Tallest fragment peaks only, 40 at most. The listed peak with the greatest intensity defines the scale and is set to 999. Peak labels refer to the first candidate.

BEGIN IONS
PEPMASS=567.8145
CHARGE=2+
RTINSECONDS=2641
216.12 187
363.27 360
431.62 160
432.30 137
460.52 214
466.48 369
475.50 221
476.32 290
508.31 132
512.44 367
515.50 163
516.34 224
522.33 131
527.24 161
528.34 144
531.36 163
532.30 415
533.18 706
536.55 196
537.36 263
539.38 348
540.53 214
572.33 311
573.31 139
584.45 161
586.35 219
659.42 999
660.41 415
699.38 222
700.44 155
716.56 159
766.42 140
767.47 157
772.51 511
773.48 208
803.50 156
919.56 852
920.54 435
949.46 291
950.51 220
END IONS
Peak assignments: y4 at 515.50 | y5 +G at 572.33 | y6 +S at 659.42 | y7 +I at 772.51 | y8 +F at 919.56 | y8 2+ at 460.52 | b2 +[Carbamidomethyl]-SA at 216.12 | b3 +F at 363.27 | b4 +I at 476.32 | y5 M+1 at 573.31 | y6 M+1 at 660.41 | y7 M+1 at 773.48 | y8 M+1 at 920.54
Best match: [Carbamidomethyl]-SAFISGQVLR
Assignment confidence: uncertain, 50%
Observed mass: 1133.614 Da

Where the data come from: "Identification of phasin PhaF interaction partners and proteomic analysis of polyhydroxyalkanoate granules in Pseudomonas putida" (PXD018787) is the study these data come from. Species of origin: Pseudomonas putida KT2440. The proteins had been digested by trypsin. Run on LTQ Orbitrap Velos, fragmented with CID. Fragment tolerance: 0.5 m/z.